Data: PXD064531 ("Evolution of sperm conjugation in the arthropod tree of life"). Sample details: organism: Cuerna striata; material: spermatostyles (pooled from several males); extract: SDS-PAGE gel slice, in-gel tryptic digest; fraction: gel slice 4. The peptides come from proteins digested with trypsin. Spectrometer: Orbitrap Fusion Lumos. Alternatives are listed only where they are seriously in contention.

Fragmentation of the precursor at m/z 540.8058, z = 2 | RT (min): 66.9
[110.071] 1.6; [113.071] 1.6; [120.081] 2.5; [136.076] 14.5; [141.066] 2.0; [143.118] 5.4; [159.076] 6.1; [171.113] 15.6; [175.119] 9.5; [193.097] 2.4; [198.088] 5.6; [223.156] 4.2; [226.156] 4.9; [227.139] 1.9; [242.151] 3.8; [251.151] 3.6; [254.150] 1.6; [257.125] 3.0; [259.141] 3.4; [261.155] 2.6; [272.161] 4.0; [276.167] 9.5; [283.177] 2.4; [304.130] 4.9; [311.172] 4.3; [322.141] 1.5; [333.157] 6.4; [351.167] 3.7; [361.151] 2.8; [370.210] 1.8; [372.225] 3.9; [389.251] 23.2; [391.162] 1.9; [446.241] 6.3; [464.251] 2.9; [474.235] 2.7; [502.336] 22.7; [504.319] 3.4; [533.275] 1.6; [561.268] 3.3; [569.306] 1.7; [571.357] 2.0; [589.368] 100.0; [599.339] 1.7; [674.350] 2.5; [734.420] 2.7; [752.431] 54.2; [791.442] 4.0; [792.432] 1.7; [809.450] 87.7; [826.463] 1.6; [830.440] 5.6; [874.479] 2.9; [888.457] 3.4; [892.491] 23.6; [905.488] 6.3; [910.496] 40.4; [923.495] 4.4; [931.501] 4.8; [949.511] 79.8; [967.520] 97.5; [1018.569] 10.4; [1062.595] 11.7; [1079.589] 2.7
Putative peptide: LGTGYSILTR
Estimated confidence: 99%
Competing matches: none found
Modified residues: none
Elemental formula: C48H81N13O15
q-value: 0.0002
Observed mass: 1079.597 Da
Ions assigned: 136.076 imm. Y, 141.066 internal-GT-H2O, 143.118 a2, 159.076 internal-GT, 171.113 b2, 175.119 y1, 254.150 b3-H2O, 259.141 y2-NH3, 272.161 b3, 276.167 y2, 304.130 internal-TGY-H2O, 311.172 b4-H2O, 322.141 internal-TGY, 372.225 y3-NH3, 389.251 y3, 474.235 b5-H2O, 502.336 y4, 561.268 b6-H2O, 571.357 y5-H2O, 589.368 y5, 674.350 b7-H2O, 734.420 y6-H2O, 752.431 y6, 791.442 y7-H2O, 792.432 y7-NH3, 809.450 y7, 892.491 y8-H2O, 910.496 y8, 949.511 y9-H2O, 967.520 y9